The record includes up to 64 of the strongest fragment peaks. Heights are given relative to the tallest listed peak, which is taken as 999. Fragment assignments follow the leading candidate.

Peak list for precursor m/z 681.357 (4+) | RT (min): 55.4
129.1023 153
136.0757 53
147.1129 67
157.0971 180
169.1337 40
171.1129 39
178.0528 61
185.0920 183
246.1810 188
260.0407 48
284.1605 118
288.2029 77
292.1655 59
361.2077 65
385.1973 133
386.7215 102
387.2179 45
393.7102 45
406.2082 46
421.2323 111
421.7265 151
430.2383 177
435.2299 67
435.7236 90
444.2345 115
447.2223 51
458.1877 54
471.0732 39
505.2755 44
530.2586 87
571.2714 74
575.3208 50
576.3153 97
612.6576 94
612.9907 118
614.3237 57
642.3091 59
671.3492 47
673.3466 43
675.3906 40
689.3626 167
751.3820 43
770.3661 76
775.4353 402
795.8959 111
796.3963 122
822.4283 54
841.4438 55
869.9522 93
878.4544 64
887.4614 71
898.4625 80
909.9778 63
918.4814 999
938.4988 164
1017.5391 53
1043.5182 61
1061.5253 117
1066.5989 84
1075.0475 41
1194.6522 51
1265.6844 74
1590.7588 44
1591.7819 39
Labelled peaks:
147.1129	y1 +K
246.1810	y2 +V
361.2077	y3 +D
775.4353	y7
938.4988	y8 +Y
1066.5989	y9 +K
1194.6522	y10 +Q
1265.6844	y11 +A
841.4438	y15²⁺
869.9522	y16²⁺ +G
918.4814	y17²⁺ +P
612.6576	y17³⁺
1017.5391	y19²⁺ +PT
185.0920	b2 +SP
284.1605	b3 +V
447.2223	b4 +Y
575.3208	b5 +K
689.3626	b6 +N
393.7102	b7²⁺ +P
887.4614	b8 +T
444.2345	b8²⁺
129.1023	y1-H2O
671.3492	b6-H2O
385.1973	b7-NH3²⁺
435.2299	b8-H2O²⁺
435.7236	b8-NH3²⁺
157.0971	a2
292.1655	internal-YK
406.2082	internal-YKN
458.1877	internal-PGSSE
505.2755	internal-VYKN
530.2586	internal-PGFID
571.2714	internal-PGSSEL
136.0757	imm Y
612.9907	y17³⁺ 13C
ID: SPVYKNPTPGSSELAQKYPGFIDVK
Certainty: secure, 99%
Molecular formula: C125H192N30O38 | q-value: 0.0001 | From protein: Arylacetamide deacetylase (Aadac, Q99PG0) | Taxon: Mus musculus | Measured neutral mass: 2721.399 Da

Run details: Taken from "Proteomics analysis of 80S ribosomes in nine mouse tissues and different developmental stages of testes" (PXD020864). Species of origin: Mus musculus. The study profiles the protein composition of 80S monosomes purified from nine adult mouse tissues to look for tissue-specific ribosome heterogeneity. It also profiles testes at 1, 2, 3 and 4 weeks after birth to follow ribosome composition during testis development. Digested with trypsin. The spectra come from Orbitrap Fusion Lumos, and fragmentation was by HCD.